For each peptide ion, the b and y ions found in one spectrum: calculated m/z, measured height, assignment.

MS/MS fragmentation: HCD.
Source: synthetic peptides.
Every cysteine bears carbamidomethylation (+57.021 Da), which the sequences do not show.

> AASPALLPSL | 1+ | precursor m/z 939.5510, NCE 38
-----
• 132.102 22 y1
• 143.081 103 b2
• 219.134 245 y2
• 230.114 253 b3
• 316.187 1000 y3
• 327.166 454 b4
• 398.203 680 b5
• 429.271 206 y4
• 511.287 513 b6
• 624.372 54 b7
-----

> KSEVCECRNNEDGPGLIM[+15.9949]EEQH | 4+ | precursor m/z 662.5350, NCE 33
-----
• 156.077 857 y1
• 173.092 53 b3 2+
• 216.134 40 b2
• 284.135 151 y2
• 302.642 9 b5 2+
• 345.132 148 y5 2+
• 345.177 37 b3
• 401.674 283 y6 2+
• 413.178 167 y3
• 444.245 82 b4
• 458.216 26 y7 2+
• 469.531 10 b11 3+
• 526.881 12 b13 3+
• 535.253 95 y9 2+
• 542.221 364 y4
• 563.763 20 y10 2+
• 582.250 47 b9 2+
• 604.276 26 b5
• 639.272 125 b10 2+
• 689.256 1000 y5
• 703.793 135 b11 2+
• 733.319 32 b6
• 735.298 17 y18 3+
• 761.306 323 b12 2+
• 768.321 15 y19 3+
• 789.817 649 b13 2+
• 802.340 303 y6
• 838.344 29 b14 2+
• 840.346 21 y21 3+
• 866.854 1000 b15 2+
• 923.396 455 b16 2+
• 972.445 60 y8
• 979.938 44 b17 2+
-----

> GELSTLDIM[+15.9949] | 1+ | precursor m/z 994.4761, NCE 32
-----
• 166.053 1000 y1
• 187.071 421 b2
• 279.137 912 y2
• 300.155 959 b3
• 387.187 280 b4
• 394.164 231 y3
• 488.235 158 b5
• 507.248 189 y4
• 601.319 83 b6
• 608.296 45 y5
• 695.328 13 y6
• 716.346 137 b7
• 829.430 21 b8
-----

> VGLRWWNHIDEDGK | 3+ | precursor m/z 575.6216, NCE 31
-----
• 147.113 303 y1
• 157.097 61 b2
• 204.134 1000 y2
• 319.161 127 y3
• 407.190 202 y7 2+
• 426.282 47 b4
• 448.204 162 y4
• 464.212 22 y8 2+
• 525.275 678 b8 2+
• 563.231 481 y5
• 581.817 196 b9 2+
• 639.331 327 b10 2+
• 650.291 27 y10 2+
• 676.315 416 y6
• 703.852 139 b11 2+
• 728.342 29 y11 2+
• 761.365 860 b12 2+
• 784.884 56 y12 2+
• 789.876 134 b13 2+
• 798.441 140 b6
• 813.395 331 y13 2+
• 912.484 444 b7
• 1049.543 112 b8
-----

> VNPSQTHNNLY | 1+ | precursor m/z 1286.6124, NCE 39
-----
• 214.119 1000 b2
• 311.171 72 b3
• 398.203 124 b4
• 627.310 149 b6
• 660.310 278 y5
• 761.358 205 y6
• 764.369 122 b7
• 878.411 111 b8
• 992.454 75 b9
-----

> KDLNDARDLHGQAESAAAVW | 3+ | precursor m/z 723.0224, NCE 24
-----
• 205.097 396 y1
• 304.166 160 y2
• 375.203 6 y3
• 586.283 23 b5
• 589.799 9 b10 2+
• 682.339 11 b12 2+
• 717.858 13 b13 2+
• 782.379 26 b14 2+
• 825.895 26 b15 2+
• 861.414 94 b16 2+
• 896.932 316 b17 2+
• 928.448 9 b8
• 932.447 1000 y9
• 932.451 1000 b18 2+
• 981.985 583 b19 2+
• 1041.532 6 b9
• 1178.591 8 b10
-----

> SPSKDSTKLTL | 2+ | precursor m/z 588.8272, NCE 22
-----
• 132.102 80 y1
• 185.092 78 b2
• 233.150 332 y2
• 346.234 77 y3
• 400.219 172 b4
• 472.756 349 b9 2+
• 496.785 291 y9 2+
• 515.246 84 b5
• 523.280 1000 b10 2+
• 545.311 101 y10 2+
• 662.408 86 y6
• 777.435 142 y7
• 831.421 214 b8
• 905.530 71 y8
• 944.505 316 b9
• 992.562 75 y9
-----

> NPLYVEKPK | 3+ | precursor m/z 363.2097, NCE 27
-----
• 122.586 8 y2 2+
• 147.113 78 y1
• 186.634 26 y3 2+
• 212.103 36 b2
• 244.166 601 y2
• 251.155 30 y4 2+
• 300.689 124 y5 2+
• 372.261 233 y3
• 382.221 1000 y6 2+
• 438.763 83 y7 2+
• 487.289 165 y8 2+
• 501.303 572 y4
• 587.319 6 b5
• 600.372 456 y5
• 763.435 270 y6
• 876.519 64 y7
-----

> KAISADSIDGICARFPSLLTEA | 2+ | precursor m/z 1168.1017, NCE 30
-----
• 313.223 631 b3
• 471.293 310 b5
• 586.320 1000 b6
• 730.398 387 y7
• 786.436 369 b8
• 895.449 284 b17 2+
• 901.463 1000 b9
• 951.991 613 b18 2+
• 1008.533 841 b19 2+
• 1059.057 554 b20 2+
• 1071.568 461 b11
• 1104.605 215 y10
• 1123.578 836 b21 2+
• 1264.635 386 y11
• 1434.741 417 y13
• 1549.768 236 y14
-----

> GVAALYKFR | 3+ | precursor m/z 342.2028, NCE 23
-----
• 157.097 72 b2
• 175.119 12 y1
• 225.645 1 y3 2+
• 228.134 5 b3
• 299.171 1 b4
• 307.176 24 y4 2+
• 322.187 31 y2
• 363.719 163 y5 2+
• 399.237 146 y6 2+
• 412.255 8 b5
• 425.745 5 b8 2+
• 434.756 1000 y7 2+
• 450.282 82 y3
• 484.290 11 y8 2+
• 613.346 172 y4
• 726.430 79 y5
• 797.467 10 y6
-----

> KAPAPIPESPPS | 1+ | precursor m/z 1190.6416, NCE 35
-----
• 200.139 21 b2
• 203.103 120 y2
• 297.192 25 b3
• 300.155 1000 y3
• 368.229 100 b4
• 387.187 261 y4
• 465.282 49 b5
• 578.366 552 b6
• 613.283 734 y6
• 675.419 16 b7
• 726.367 23 y7
• 804.461 131 b8
• 823.420 176 y8
• 891.493 283 b9
• 894.457 29 y9
• 988.546 27 b10
• 991.509 188 y10
• 1062.547 33 y11
• 1085.599 10 b11
-----

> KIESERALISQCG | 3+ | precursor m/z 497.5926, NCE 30
-----
• 236.070 855 y2
• 242.186 51 b2
• 364.129 20 y3
• 371.229 32 b3
• 372.206 11 b6 2+
• 407.725 52 b7 2+
• 451.161 12 y4
• 458.261 9 b4
• 464.267 532 b8 2+
• 520.809 1000 b9 2+
• 564.325 653 b10 2+
• 628.354 785 b11 2+
• 708.369 27 b12 2+
• 743.405 16 b6
• 814.442 11 b7
• 927.526 81 b8
• 1040.610 60 b9
• 1127.642 78 b10
-----

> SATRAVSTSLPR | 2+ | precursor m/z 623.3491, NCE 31
-----
• 159.076 188 b2
• 175.119 644 y1
• 260.124 63 b3
• 272.172 479 y2
• 385.256 119 y3
• 416.225 348 b4
• 472.288 120 y4
• 487.262 123 b5
• 544.315 193 y10 2+
• 573.336 225 y5
• 579.833 63 y11 2+
• 586.331 93 b6
• 660.367 802 y6
• 673.363 70 b7
• 759.436 531 y7
• 774.410 92 b8
• 830.473 895 y8
• 861.442 466 b9
• 974.527 1000 b10
• 1071.579 268 b11
-----